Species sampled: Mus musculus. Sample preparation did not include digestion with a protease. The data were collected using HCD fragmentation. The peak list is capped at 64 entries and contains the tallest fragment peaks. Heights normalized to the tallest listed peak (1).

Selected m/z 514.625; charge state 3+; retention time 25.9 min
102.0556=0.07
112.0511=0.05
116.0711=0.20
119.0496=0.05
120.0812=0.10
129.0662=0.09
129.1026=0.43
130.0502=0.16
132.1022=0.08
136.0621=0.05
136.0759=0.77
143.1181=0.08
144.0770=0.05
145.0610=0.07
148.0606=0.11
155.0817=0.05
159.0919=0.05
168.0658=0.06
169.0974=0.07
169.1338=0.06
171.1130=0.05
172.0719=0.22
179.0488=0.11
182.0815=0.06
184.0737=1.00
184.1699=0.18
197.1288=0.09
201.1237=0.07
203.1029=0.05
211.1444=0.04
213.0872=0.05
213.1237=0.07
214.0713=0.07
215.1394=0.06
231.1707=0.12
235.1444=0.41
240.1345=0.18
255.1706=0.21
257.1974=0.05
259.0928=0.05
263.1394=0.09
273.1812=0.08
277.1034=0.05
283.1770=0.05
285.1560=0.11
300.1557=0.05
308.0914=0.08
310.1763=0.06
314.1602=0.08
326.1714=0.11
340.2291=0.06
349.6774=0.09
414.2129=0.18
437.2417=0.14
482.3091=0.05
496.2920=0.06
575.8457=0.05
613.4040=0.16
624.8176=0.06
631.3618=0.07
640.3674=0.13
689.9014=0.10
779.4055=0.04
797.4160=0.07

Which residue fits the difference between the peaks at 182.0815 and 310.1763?
Between the peaks lies a gap of 128.0948, matching lysine (K), for which the residue mass is 128.0950.

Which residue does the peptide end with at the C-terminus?
Tyrosine, i.e. Y.

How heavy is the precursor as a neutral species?
With 1.00728 as the proton mass, (m/z − 1.00728) × 3 = 1540.853 Da.

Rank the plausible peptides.
YVEKVDELKKKY
Estimated probability: 99%

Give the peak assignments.
y(1) 182.0815; y(2) 310.1763; y(5)^2 340.2291; y(9)^2 575.8457; y(10)^2 640.3674; y(11)^2 689.9014; b(2) 263.1394; y(10)-18^2 631.3618; a(2) 235.1444; immonium E 102.0556; immonium Y 136.0759

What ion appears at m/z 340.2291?
Ion y(5)^2 is the peak at m/z 340.2291: the last 5 residues (LKKKY), charge 2+.

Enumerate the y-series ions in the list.
y1, y2, y5, y9, y10 and y11.

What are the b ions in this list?
b2.